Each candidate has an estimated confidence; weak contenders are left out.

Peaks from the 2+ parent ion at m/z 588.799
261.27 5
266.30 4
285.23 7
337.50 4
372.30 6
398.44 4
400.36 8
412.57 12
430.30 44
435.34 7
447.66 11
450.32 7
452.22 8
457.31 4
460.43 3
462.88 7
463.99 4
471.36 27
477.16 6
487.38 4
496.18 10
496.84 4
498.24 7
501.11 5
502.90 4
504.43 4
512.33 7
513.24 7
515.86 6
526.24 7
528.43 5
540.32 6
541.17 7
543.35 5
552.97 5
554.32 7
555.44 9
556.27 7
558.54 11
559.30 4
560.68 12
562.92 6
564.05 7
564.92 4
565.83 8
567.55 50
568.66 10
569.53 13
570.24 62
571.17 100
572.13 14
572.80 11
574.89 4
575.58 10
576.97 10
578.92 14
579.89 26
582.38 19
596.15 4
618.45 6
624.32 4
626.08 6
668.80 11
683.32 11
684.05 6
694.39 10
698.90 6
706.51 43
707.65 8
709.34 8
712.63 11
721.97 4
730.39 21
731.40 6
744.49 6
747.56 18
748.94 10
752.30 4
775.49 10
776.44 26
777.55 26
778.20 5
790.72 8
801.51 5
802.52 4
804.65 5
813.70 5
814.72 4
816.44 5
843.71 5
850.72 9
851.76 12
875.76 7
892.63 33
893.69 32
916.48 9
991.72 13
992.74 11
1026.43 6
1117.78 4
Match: ANVDAIYPADK
Probability: 99%
Also possible: none close
Monoisotopic mass: 1175.5823 Da
Bonds covered: 5 of 10
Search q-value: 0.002
Neutral mass: 1175.583 Da
Marked peaks:
285.23,b3
372.30,a4
400.36,b4
430.30,y4
471.36,b5
579.89,parent-18^2
706.51,y6
707.65,y6 isotope
730.39,b7-17
731.40,b7-17 isotope
747.56,b7
777.55,y7
892.63,y8
991.72,y9

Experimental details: Species: Selaginella moellendorffii. Protease: trypsin. Mass spectrometer used: Orbitrap Fusion Lumos. Fragment m/z values are accurate only to about 0.5.